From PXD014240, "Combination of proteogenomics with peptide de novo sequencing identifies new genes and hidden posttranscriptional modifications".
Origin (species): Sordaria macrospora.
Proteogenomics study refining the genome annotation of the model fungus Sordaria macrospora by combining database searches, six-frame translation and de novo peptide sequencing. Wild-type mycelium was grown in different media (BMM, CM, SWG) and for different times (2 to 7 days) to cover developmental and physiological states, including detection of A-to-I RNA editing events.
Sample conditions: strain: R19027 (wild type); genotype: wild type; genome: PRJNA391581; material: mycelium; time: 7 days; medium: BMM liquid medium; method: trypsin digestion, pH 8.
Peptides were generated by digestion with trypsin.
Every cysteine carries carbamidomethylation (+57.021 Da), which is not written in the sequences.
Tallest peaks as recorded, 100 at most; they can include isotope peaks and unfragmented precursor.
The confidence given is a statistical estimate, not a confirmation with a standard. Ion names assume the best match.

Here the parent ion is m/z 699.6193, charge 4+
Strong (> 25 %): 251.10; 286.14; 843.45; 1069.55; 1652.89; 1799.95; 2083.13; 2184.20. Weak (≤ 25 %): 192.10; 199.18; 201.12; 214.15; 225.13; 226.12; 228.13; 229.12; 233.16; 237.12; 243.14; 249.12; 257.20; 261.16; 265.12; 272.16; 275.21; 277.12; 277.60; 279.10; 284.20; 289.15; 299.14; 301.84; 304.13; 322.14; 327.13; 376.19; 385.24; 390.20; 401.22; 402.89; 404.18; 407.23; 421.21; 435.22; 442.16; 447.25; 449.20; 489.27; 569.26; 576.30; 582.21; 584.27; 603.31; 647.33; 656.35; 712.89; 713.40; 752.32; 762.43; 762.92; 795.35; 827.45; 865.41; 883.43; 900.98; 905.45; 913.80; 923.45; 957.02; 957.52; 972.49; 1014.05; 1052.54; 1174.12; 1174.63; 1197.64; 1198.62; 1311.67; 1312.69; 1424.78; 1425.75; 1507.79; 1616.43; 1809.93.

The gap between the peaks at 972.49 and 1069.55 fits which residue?
It works out to 97.06, which fits proline (P) (residue mass 97.05).

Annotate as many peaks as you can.
y2 (275.21) | y4 (447.25) | y5 (576.30) | y6 (647.33) | y8 (843.45) | y9 (972.49) | y10 (1069.55) | y11 (1197.64) | y12 (1311.67) | y12 2+ (656.35) | y13 (1424.78) | y13 2+ (712.89) | y14 2+ (762.43) | y15 (1652.89) | y16 (1799.95) | y17 2+ (957.02) | y19 (2083.13) | y20 (2184.20) | y21 2+ (1174.12) | b3 (286.14) | b4 (449.20) | b8 (883.43) | y2-H2O (257.20) | y10-NH3 (1052.54) | b7-H2O (752.32) | b8-H2O (865.41) | a4 (421.21) | int(LD-CO) (201.12) | int(IN) (228.13) | int(LD) (229.12) | int(IF-CO) (233.16) | int(YT-CO) (237.12) | int(NK) (243.14) | int(FE-CO) (249.12) | int(DY-CO) (251.10) | int(IF) (261.16) | int(YT) (265.12) | int(TGL) (272.16) | int(FE) (277.12) | int(DY) (279.10) | int(GLI) (284.20) | int(YY-CO) (299.14) | int(YTG-H2O) (304.13) | int(YTG) (322.14) | int(YY) (327.13) | int(FEV) (376.19) | int(TGLI) (385.24) | int(IFE) (390.20) | int(YTGL) (435.22) | int(DYY) (442.16) | int(IFEV) (489.27) | int(PVAEGD) (569.26)

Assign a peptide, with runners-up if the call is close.
GLDYYTGLIFEVINKPEPVAEGDKK (secure)

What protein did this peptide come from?
Histidine--tRNA ligase, mitochondrial (SMACR_05873, A0A8S8ZJA7), residues 350 to 374.

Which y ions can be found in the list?
y2, y4, y5, y6, y8, y9, y10, y11, y12, y13, y14, y15, y16, y17, y19, y20 and y21.

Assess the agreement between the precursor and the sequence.
The calculated m/z is 699.6180, so the error is +1.9 ppm.